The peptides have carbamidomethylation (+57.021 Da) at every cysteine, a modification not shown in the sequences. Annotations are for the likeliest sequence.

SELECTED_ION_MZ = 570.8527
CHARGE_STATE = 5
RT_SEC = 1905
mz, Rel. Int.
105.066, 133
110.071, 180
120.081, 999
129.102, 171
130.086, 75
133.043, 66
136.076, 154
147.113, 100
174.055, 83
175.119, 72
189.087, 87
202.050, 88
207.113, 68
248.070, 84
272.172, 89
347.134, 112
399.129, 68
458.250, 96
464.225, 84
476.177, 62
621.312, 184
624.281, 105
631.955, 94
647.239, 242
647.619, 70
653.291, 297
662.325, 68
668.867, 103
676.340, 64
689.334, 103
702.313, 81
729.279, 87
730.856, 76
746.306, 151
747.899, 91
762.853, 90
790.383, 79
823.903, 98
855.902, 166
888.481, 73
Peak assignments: y1 +K (147.113); y5 (676.340); y6 +N (790.383); y7 2+ +H (464.225); y11 2+ (689.334); y12 2+ +M(ox) (762.853); y14 2+ +SV (855.902); y15 3+ +C (624.281); y16 3+ +S (653.291); y17 3+ +F (702.313); b2 +W(diox)Q (347.134); b3 +E (476.177); b5 +GN (647.239); b6 +V (746.306); y1-H2O (129.102); y1-NH3 (130.086); y12-CH4SO 2+ (730.856); y14-CH4SO 2+ (823.903); b6-NH3 (729.279); int SC (248.070); H immonium (110.071); F immonium (120.081); C(cam) immonium (133.043); Y immonium (136.076)
Possible identities:
1) W(diox)QEGNVFSCSVM(ox)HEALHNHYTQK (90%)
Modifications: dioxidation on W1 and oxidation on M12
Calculated mass: 2849.2286 Da
Mass error: -0.5 ppm
Matched intensity: 72%
Source protein: Immunoglobulin heavy constant gamma 4 (IGHG4, P01861)
Residues: 297-319
Organism: Homo sapiens
Residues whose order the peaks leave open: W1-Q2, G4-N5, S10-V11, H13-L16, H19-Q22

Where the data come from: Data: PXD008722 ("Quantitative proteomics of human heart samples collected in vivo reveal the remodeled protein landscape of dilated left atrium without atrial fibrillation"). This sample is of Homo sapiens origin. Sample details: material: right atrium biopsy; clinical group: mitral valve regurgitation; fraction: 5. The peptides result from digestion with trypsin. The measurements used Q Exactive as the mass spectrometer and HCD for fragmentation.